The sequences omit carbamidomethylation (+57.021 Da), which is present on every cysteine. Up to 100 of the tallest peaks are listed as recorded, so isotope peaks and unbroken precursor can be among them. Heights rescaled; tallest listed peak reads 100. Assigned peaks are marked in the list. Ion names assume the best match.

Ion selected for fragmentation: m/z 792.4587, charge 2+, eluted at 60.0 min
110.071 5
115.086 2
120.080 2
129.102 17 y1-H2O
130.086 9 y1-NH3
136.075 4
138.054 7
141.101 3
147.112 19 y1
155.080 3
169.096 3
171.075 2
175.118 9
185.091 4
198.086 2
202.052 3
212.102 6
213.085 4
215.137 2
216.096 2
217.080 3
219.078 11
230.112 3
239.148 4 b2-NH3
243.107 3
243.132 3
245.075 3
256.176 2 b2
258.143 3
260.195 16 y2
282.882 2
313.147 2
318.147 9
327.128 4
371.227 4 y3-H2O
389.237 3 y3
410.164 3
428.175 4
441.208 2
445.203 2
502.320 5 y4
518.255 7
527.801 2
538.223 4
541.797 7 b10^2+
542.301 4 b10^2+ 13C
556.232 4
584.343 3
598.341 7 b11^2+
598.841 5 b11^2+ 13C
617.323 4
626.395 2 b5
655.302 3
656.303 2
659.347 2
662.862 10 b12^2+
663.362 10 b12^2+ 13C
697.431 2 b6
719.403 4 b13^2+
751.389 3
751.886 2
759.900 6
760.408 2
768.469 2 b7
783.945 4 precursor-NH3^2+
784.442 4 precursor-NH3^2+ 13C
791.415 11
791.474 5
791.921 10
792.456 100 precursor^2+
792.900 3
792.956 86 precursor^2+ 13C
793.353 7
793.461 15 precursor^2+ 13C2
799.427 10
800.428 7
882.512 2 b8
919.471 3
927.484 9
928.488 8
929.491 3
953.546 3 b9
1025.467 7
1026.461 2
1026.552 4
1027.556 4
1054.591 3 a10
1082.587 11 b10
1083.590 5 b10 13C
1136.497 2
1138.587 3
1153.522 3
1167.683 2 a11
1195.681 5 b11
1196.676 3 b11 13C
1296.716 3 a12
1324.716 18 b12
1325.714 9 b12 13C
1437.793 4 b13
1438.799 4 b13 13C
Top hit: VRKLEAANAELELK [0.99]
Chemical formula: C69H122N20O22
Monoisotopic mass: 1582.9043 Da
Precursor error: -0.9 ppm
Bonds covered: 10 of 13
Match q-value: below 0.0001
Protein's organism: Sparus aurata
Precursor neutral mass: 1582.903 Da
Stretches of unproven order: V1-R2, K3-E5

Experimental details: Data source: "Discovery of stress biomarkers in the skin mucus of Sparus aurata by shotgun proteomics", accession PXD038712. The analysed material came from Sparus aurata. Sample details: material: skin mucus; treatment: hypoxia. The peptides come from proteins digested with trypsin. The instrument in this experiment was Q Exactive.